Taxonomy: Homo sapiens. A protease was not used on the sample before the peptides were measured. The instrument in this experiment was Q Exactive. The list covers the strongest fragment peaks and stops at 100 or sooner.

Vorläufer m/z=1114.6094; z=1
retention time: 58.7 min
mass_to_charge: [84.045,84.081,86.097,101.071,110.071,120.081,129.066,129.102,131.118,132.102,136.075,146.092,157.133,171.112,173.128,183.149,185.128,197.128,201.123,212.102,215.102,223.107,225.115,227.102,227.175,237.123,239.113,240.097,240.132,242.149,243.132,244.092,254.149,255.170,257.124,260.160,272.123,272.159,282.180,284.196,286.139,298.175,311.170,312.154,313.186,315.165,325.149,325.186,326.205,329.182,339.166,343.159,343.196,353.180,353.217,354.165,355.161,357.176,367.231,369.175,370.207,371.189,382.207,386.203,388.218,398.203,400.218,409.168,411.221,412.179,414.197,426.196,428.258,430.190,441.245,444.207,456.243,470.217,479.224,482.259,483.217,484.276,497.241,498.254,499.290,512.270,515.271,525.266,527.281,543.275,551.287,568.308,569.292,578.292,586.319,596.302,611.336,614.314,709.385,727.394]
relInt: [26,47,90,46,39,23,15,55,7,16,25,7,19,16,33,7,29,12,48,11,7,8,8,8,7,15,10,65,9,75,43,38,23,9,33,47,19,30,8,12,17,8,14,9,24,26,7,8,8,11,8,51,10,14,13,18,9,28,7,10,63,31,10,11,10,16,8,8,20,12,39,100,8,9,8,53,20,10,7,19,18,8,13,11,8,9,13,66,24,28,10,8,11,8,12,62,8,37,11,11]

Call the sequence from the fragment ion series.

A precursor at m/z 1114.6094 with charge 1+ means a neutral mass of 1113.602 Da.

Starting from water plus a proton (19.018), the y series reads from the C-terminus:
y1 132.102: +113.084 = L/I
y2 260.160: +128.058 = Q
y3 388.218: +128.058 = Q
Final y -> MH+: 726.39 = an unresolved gap

From a start of one proton (1.007), the b ions read from the N-terminal end:
b2 201.123: +200.116 = a gap that fits L/I + S, or T + V (order open)
b3 272.159: +71.036 = A
b4 329.182: +57.023 = G
b5 444.207: +115.025 = D
b6 543.275: +99.068 = V
b7 614.314: +71.039 = A
b8 727.394: +113.080 = L/I
MH+ minus water minus the last b ion: 369.20 = an unresolved gap

Together the steps give <200.116>AGDVALQQL, with each open stretch written as its mass. L = Leu or Ile.

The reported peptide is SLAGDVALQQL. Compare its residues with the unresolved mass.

SL accounts for the 200.116 gap (calc. 200.116).
The peptide's calculated mass is 1113.603 Da.

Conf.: near certain
Peak identities: 84.045 [imm Q-NH3] | 86.097 [imm L/I] | 101.071 [imm Q] | 132.102 [y1+] | 173.128 [a2+] | 201.123 [b2+] | 242.149 [y2-H2O+] | 244.092 [internal-AGD] | 260.160 [y2+] | 272.123 [internal-GDV] | 272.159 [b3+] | 284.196 [internal-VAL] | 286.139 [internal-DVA] | 313.186 [internal-ALQ] | 329.182 [b4+] | 343.159 [internal-AGDV] | 357.176 [internal-LAGD] | 370.207 [y3-H2O+] | 388.218 [y3+] | 426.196 [b5-H2O+] | 441.245 [internal-ALQQ] | 444.207 [b5+] | 525.266 [b6-H2O+] | 543.275 [b6+] | 586.319 [a7+] | 596.302 [b7-H2O+] | 614.314 [b7+] | 709.385 [b8-H2O+] | 727.394 [b8+]